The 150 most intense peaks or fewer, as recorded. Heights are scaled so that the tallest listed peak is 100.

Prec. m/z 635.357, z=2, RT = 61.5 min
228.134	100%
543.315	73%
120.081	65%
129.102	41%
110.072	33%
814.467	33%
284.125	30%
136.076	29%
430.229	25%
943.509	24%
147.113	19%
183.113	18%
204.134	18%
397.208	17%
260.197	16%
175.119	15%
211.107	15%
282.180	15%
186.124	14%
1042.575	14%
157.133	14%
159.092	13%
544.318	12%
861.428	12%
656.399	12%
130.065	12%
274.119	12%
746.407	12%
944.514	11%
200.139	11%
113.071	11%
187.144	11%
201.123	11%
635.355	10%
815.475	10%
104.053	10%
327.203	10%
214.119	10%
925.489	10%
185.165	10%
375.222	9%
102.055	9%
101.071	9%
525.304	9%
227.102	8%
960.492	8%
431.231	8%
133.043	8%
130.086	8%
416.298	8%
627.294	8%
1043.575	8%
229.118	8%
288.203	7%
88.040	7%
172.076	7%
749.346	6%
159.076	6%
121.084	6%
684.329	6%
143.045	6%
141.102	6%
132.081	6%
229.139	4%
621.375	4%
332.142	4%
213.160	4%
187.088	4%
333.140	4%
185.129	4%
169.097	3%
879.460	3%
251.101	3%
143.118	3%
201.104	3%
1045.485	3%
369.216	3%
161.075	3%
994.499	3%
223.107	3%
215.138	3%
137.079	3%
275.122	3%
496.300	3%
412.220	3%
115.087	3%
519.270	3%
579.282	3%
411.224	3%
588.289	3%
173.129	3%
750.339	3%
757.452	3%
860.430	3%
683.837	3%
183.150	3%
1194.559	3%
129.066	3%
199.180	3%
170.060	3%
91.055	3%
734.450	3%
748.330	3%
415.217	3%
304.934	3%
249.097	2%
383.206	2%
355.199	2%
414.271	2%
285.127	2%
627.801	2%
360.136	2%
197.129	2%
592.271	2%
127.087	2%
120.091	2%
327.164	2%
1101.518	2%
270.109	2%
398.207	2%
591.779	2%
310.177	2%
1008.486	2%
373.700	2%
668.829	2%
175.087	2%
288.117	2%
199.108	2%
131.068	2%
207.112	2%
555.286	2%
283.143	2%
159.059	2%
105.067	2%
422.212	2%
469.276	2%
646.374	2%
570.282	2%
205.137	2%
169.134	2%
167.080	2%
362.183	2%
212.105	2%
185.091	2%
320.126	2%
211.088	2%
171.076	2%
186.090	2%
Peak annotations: 88.04 [immonium D], 102.06 [immonium E], 129.10 [y1-H2O], 130.09 [y1-NH3], 147.11 [y1], 200.14 [a2], 211.11 [b2-NH3], 228.13 [b2], 229.14 [b2 13C], 260.20 [y2], 270.11 [int. EGT-H2O], 282.18 [int. LPA], 284.13 [int. PAD], 285.13 [int. PAD 13C], 288.12 [int. EGT], 310.18 [b3-NH3], 327.20 [b3], 369.22 [int. GTLP], 375.22 [y3], 397.21 [int. LPAD], 398.21 [int. LPAD 13C], 525.30 [y5-H2O], 543.32 [y5], 544.32 [y5 13C], 635.36 [parent++], 656.40 [y6], 757.45 [y7], 814.47 [y8], 815.48 [y8 13C], 943.51 [y9], 944.51 [y9 13C], 1042.58 [y10], 1043.58 [y10 13C]
Shortlist: {"LNVEGTLPADLK": "firm"}
Share of listed intensity explained: 44% | Bond coverage: 9 of 11 | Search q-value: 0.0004

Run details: In terms of species, the sample is from Dreissena polymorpha. enzyme=trypsin. Instrument | Q Exactive HF.